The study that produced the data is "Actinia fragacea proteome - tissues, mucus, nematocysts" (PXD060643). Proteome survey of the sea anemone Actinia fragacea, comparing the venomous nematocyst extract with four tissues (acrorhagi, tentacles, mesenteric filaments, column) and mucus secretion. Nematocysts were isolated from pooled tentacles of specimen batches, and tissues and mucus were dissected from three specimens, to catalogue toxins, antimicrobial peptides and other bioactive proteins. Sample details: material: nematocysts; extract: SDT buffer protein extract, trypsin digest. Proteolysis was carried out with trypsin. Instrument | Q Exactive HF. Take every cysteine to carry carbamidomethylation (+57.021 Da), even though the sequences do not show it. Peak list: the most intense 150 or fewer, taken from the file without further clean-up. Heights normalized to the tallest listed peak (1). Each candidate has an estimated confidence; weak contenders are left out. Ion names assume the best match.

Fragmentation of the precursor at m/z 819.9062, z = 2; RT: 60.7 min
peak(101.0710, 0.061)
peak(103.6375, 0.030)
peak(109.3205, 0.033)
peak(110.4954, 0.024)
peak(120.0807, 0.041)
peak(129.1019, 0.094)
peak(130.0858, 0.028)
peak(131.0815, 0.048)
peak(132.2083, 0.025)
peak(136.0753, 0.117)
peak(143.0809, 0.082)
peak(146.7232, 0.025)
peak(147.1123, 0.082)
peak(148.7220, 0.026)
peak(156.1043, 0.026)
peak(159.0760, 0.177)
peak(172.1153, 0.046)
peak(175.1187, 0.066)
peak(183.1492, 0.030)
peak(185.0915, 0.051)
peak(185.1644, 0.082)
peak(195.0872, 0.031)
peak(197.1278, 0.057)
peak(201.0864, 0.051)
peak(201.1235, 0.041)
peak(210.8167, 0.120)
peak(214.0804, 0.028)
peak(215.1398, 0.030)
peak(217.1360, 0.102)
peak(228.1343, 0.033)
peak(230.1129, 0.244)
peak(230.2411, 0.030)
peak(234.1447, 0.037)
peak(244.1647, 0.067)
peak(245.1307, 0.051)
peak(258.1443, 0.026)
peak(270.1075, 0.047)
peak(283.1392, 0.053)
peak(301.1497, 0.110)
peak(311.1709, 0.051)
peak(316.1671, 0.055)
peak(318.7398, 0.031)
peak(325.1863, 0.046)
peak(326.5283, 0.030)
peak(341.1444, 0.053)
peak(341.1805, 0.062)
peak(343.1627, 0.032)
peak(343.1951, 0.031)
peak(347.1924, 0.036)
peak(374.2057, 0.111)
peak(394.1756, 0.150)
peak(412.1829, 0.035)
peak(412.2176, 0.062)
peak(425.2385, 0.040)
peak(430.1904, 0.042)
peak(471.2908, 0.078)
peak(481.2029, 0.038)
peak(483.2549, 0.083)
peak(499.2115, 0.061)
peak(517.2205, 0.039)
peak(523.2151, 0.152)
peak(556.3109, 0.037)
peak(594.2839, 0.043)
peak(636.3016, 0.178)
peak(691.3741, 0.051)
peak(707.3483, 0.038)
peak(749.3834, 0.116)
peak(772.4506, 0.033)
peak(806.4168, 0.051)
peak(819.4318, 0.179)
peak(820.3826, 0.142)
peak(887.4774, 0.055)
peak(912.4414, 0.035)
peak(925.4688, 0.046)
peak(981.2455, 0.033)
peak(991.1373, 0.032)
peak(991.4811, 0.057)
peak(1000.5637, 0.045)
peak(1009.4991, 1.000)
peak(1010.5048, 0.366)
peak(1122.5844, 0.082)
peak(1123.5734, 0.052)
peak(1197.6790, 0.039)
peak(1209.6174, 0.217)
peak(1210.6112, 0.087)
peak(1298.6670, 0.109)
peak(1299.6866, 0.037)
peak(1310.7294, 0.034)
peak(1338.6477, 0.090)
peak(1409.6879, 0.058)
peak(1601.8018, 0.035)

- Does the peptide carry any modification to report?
  Negative.

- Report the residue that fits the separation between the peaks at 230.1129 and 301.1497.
  Measured gap 71.0368 versus residue mass 71.0371: a match to alanine (A).

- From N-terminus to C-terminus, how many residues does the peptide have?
  15 residues.

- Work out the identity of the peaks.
  147.1123: y1 +K, 234.1447: y2 +S, 394.1756: y3 +C, 523.2151: y4 +E, 636.3016: y5 +L, 749.3834: y6 +L, 912.4414: y7 +Y, 1009.4991: y8 +P, 1122.5844: y9 +L, 1209.6174: y10 +S, 1338.6477: y11 +E, 1409.6879: y12 +A, 159.0760: b2 +SA, 230.1129: b3 +A, 301.1497: b4 +A, 430.1904: b5 +E, 517.2205: b6 +S, 129.1019: y1-18, 130.0858: y1-17, 991.4811: y8-18, 283.1392: b4-18, 412.1829: b5-18, 499.2115: b6-18, 131.0815: a2, 143.0809: int(AA), 201.0864: int(AE), 201.1235: int(SL), 343.1627: int(AAAE), 374.2057: int(LPY), 136.0753: immonium Y, 1010.5048: y8 M+1, 1210.6112: y10 M+1

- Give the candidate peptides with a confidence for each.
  {"SAAAESLPYLLECSK": "99%"}
Further peaks fit a co-eluting peptide: IVQPYIAYGYPNLK, 2+, precursor 819.95. Ions: 471.2908: y4, 691.3741: y6, 925.4688: y8, 1298.6670: y11